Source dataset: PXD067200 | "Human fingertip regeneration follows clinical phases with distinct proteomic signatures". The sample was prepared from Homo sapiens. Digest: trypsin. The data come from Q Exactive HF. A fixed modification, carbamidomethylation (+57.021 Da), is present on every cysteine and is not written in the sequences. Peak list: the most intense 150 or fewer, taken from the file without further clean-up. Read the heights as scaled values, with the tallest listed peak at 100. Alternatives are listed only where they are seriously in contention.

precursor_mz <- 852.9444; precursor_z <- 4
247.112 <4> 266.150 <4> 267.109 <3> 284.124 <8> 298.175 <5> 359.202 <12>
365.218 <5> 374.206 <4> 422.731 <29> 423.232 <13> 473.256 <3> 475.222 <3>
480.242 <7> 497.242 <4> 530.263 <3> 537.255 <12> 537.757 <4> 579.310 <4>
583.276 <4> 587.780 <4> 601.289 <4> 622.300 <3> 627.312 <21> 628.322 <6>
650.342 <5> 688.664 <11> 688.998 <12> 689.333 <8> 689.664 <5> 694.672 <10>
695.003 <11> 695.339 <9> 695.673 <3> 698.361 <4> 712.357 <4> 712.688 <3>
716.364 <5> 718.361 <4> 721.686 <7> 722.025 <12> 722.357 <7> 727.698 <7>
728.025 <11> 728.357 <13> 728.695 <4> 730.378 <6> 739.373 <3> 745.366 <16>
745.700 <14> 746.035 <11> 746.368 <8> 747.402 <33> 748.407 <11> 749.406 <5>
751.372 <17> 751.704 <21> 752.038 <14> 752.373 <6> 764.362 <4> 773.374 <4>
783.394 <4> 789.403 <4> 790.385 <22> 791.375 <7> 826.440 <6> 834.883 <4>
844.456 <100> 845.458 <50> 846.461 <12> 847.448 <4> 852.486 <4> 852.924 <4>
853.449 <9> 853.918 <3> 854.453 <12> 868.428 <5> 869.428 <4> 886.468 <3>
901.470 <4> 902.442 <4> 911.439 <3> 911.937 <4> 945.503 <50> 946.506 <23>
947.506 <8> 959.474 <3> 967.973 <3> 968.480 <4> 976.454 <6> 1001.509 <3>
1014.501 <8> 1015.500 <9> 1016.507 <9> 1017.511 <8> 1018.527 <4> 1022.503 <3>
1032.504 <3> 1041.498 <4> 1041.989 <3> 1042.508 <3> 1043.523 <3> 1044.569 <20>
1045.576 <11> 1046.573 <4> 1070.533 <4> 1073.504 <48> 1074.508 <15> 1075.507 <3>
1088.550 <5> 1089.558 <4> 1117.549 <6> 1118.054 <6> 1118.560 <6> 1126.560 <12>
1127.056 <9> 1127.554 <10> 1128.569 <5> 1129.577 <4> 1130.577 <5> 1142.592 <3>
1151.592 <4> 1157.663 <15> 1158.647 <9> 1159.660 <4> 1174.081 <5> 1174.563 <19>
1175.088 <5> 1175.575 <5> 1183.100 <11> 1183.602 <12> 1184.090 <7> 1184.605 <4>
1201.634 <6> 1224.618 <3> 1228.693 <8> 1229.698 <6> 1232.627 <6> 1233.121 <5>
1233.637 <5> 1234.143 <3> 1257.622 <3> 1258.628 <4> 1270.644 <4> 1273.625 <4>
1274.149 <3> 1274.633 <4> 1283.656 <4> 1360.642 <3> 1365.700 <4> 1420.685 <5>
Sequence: ELKDDLKGDLSGHFEHLM[Oxidation]VALVTPPAVFDAK (firm)
PTMs: oxidation on M18
Molecular formula: C154H242N38O47S
Error: +1.5 ppm
Matched intensity: 59%
Bonds covered: 14 of 30
Protein match: Annexin A3 (ANXA3, P12429)
Protein positions: 67-97
Assigned peaks:
480.242	y4
579.310	y5 +V
650.342	y6 +A
747.402	y7 +P
374.206	y7^2+
844.456	y8 +P
422.731	y8^2+
945.503	y9 +T
473.256	y9^2+
1044.569	y10 +V
1157.663	y11 +L
1228.693	y12 +A
601.289	b5
1014.501	b9
911.439	b16^2+
967.973	b17^2+ +L
1041.498	b18^2+ +M[Oxidation]
694.672	b18^3+
727.698	b19^3+ +V
1126.560	b20^2+ +A
751.372	b20^3+
1183.100	b21^2+ +L
1232.627	b22^2+ +V
730.378	y7-NH3
826.440	y8-H2O
583.276	b5-H2O
627.312	b12-H2O^2+
902.442	b16-H2O^2+
959.474	b17-NH3^2+
1032.504	b18-H2O^2+
1117.549	b20-H2O^2+
1174.081	b21-H2O^2+
1174.563	b21-NH3^2+
1274.149	b23-H2O^2+
1274.633	b23-NH3^2+
247.112	internal M[Oxidation]V
266.150	internal PPA
267.109	internal EH
298.175	internal VTP
365.218	internal PPAV
530.263	internal PAVFD
423.232	y8^2+ isotope
695.003	b18^3+ isotope
695.339	b18^3+ 2nd isotope
695.673	b18^3+ 3rd isotope
748.407	y7 isotope
749.406	y7 2nd isotope
751.704	b20^3+ isotope
752.038	b20^3+ 2nd isotope
752.373	b20^3+ 3rd isotope
845.458	y8 isotope
846.461	y8 2nd isotope
911.937	b16^2+ isotope
946.506	y9 isotope
947.506	y9 2nd isotope
968.480	b17^2+ isotope
1015.500	b9 isotope
1016.507	b9 2nd isotope
1017.511	b9 3rd isotope
1045.576	y10 isotope
1046.573	y10 2nd isotope
1118.054	b20-H2O^2+ isotope
1118.560	b20-H2O^2+ 2nd isotope
1127.056	b20^2+ isotope
1127.554	b20^2+ 2nd isotope
1183.602	b21^2+ isotope
1229.698	y12 isotope
1233.121	b22^2+ isotope